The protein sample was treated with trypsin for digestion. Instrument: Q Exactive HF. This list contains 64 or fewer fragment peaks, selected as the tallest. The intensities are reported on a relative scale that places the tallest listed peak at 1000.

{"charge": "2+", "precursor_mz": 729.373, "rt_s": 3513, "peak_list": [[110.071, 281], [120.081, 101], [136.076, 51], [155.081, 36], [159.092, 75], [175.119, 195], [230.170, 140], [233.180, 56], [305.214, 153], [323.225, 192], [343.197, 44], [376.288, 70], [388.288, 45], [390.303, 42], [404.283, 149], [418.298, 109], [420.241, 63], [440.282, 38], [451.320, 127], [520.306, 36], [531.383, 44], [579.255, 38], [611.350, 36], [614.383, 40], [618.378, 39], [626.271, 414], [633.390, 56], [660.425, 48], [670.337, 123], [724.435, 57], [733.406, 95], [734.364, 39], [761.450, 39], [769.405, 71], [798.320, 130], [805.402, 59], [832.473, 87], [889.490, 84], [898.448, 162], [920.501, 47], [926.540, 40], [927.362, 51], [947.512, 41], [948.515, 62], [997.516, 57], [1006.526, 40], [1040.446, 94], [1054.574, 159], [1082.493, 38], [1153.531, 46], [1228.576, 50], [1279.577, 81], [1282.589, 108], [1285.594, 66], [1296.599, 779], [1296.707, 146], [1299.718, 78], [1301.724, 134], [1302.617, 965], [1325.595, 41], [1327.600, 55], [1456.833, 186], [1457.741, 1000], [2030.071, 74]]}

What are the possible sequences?
[TMTpro]-LLEGDGC[Carbamidomethyl]FSR
Chance of being right: 99%

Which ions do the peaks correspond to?
120.081 is imm(F); 175.119 is y1; 305.214 is whole tag; 390.303 is a1; 418.298 is b1; 531.383 is b2; 626.271 is y5; 660.425 is b3; 798.320 is y7; 832.473 is b5; 889.490 is b6; 927.362 is y8; 1040.446 is y9; 1457.741 is p

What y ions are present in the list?
y1, y5, y7, y8 and y9.